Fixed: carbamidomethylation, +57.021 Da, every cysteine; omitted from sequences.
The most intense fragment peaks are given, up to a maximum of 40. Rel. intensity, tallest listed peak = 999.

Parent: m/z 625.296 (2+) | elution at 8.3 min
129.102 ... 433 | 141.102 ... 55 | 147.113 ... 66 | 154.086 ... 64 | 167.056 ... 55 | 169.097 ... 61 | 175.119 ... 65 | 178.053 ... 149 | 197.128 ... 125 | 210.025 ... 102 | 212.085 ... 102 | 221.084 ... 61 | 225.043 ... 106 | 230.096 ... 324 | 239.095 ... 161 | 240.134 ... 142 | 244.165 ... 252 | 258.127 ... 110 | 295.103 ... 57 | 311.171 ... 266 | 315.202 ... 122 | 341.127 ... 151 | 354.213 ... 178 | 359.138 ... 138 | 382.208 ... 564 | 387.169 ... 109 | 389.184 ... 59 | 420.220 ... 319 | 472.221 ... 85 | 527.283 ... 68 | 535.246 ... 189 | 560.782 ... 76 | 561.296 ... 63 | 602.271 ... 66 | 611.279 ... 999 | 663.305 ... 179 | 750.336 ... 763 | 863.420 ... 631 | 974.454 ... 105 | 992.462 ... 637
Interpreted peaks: no assignments
Proposed sequence: unassigned
Precursor neutral mass: 1248.577 Da

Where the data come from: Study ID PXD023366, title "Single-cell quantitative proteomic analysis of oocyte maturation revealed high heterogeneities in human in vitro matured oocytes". In terms of species, the sample is from Homo sapiens. The sample: material: oocyte (single cell); time: metaphase II; treatment: in vitro maturation. The protease here was trypsin. For these measurements the instrument was Q Exactive HF and fragmentation was done by HCD.